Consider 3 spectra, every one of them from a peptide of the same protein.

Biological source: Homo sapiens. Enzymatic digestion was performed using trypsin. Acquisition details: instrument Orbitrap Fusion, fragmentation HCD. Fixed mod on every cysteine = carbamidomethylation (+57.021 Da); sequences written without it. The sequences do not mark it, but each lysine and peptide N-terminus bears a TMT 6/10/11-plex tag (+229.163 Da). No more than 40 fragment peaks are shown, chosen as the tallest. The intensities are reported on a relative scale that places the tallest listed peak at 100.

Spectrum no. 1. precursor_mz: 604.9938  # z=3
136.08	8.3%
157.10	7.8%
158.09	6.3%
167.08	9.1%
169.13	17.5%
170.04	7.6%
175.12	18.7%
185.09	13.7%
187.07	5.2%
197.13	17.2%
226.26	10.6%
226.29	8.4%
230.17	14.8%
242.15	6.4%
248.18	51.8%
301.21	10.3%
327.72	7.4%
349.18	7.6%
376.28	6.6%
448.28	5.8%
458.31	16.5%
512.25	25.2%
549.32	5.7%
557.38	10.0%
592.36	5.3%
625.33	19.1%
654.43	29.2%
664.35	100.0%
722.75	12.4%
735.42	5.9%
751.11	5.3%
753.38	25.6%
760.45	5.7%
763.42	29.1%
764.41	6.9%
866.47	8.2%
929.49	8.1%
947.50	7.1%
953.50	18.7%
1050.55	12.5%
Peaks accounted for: 175.12 (y1 +R); 349.18 (y3 +SS); 512.25 (y4 +Y); 625.33 (y5 +I); 753.38 (y6 +Q); 866.47 (y7 +I); 953.50 (y8 +S); 1050.55 (y9 +P); 301.21 (b1 +A); 448.28 (b2 +F); 549.32 (b3 +T); 664.35 (b4 +D); 763.42 (b5 +V); 947.50 (b7 +PS); 158.09 (y1-NH3); 929.49 (b7-H2O); 735.42 (a5); 157.10 (internal-PS-CO); 167.08 (internal-PS-H2O); 169.13 (internal-VP-CO); 185.09 (internal-PS); 197.13 (internal-VP); 242.15 (internal-IQ); 136.08 (imm(Y)); 230.17 (whole tag)
Best hit: AFTDVPSIQIYSSR - 99%

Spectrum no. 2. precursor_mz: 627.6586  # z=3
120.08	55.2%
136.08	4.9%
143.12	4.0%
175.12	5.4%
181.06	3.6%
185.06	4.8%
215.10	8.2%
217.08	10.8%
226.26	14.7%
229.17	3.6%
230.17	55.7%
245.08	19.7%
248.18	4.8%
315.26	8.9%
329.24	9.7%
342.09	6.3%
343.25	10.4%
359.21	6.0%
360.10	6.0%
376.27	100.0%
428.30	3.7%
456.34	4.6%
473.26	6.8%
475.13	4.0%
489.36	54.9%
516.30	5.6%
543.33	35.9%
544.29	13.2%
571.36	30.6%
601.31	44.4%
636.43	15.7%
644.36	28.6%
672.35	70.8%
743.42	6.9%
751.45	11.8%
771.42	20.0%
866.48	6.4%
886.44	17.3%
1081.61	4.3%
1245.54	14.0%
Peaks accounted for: 376.27 (y1 +K); 489.36 (y2 +I); 636.43 (y3 +F); 751.45 (y4 +D); 866.48 (y5 +D); 359.21 (b1 +E); 473.26 (b3 +GG); 544.29 (b4 +A); 601.31 (b5 +G); 672.35 (b6 +A); 771.42 (b7 +V); 886.44 (b8 +D); 1245.54 (b11 +EDD); 516.30 (a4); 644.36 (a6); 743.42 (a7); 215.10 (internal-VD); 217.08 (internal-DE-CO); 245.08 (internal-DE); 342.09 (internal-DED-H2O); 360.10 (internal-DED); 475.13 (internal-DEDD); 120.08 (imm(F)); 230.17 (whole tag)
Best hit: EGGAGAVDEDDFIK - 99%

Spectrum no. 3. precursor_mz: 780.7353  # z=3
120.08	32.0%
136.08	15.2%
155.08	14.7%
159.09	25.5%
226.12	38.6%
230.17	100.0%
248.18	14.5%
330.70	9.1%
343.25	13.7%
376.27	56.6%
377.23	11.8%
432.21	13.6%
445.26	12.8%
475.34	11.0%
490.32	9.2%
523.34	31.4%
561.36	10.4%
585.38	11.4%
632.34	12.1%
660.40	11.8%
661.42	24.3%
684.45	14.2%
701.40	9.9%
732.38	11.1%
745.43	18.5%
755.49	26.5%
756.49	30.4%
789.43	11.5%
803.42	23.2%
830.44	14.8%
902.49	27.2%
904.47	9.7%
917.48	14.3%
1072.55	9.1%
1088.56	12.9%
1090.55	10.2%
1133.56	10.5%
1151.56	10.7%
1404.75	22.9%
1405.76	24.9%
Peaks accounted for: 376.27 (y1 +K); 523.34 (y2 +F); 660.40 (y3 +H); 330.70 (y3++); 789.43 (y4 +E); 904.47 (y5 +D); 1090.55 (y6 +W); 343.25 (b1 +L); 701.40 (b4 +TQE); 830.44 (b5 +E); 917.48 (b6 +S); 1151.56 (b8 +FS); 1072.55 (y6-H2O); 1133.56 (b8-H2O); 120.08 (imm(F)); 159.09 (imm(W)); 230.17 (whole tag)
Best hit: LTQEESFSVWDEHFK - 99%

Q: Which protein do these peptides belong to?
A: CLIP-associating protein 2 (CLASP2, O75122).

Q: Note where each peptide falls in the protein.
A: EGGAGAVDEDDFIK (59-72), AFTDVPSIQIYSSR (73-86), LTQEESFSVWDEHFK (1087-1101).

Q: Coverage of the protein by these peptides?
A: 3% (43 of 1294 residues).